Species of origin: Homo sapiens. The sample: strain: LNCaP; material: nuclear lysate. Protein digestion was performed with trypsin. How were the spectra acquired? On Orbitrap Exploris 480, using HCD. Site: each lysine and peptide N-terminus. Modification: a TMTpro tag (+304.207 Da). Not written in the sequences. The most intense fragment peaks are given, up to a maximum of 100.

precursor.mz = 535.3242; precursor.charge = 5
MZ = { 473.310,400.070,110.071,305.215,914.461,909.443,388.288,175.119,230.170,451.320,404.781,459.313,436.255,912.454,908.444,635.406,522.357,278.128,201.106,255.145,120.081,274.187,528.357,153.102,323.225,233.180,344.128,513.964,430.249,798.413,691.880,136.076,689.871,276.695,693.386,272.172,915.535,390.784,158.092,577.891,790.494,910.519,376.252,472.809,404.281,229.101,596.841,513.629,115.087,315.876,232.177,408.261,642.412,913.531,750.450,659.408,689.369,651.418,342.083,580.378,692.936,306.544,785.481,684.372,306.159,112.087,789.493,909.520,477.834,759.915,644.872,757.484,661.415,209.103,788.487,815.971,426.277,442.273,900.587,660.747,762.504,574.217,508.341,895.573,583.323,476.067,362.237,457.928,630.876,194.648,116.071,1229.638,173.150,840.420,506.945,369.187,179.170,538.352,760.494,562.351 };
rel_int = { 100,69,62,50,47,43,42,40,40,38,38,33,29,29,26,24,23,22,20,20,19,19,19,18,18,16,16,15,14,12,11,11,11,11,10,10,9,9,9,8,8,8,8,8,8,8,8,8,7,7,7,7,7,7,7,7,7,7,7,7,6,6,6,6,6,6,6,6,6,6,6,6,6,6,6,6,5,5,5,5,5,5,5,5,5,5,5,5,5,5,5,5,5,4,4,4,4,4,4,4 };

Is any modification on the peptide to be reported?
Nope.

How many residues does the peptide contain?
13 residues long.

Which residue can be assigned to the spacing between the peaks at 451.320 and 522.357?
Observed difference: 71.037. Matching residue: alanine (A). Residue mass: 71.037.

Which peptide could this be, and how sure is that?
{"AKHPMDTEVTKAK": "99%"}

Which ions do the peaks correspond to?
b3++ = 473.310 | imm. H = 110.071 | tag ion = 305.215 | y1 = 451.320 | b2++ = 404.781 | y2 = 522.357 | y4++ = 528.357 | int(PMD) = 344.128 | b6+++ = 430.249 | y5++ = 577.891 | b1 = 376.252 | b3+++ = 315.876 | y6++ = 642.412 | y8++ = 750.450 | y7++ = 692.936 | y3++ = 477.834 | b8++ = 759.915 | b6++ = 644.872 | y9++ = 815.971 | int(PMDTE) = 574.217 | b8+++ = 506.945

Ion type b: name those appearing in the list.
b1, b2, b3, b6 and b8.

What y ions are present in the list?
y1, y2, y3, y4, y5, y6, y7, y8 and y9.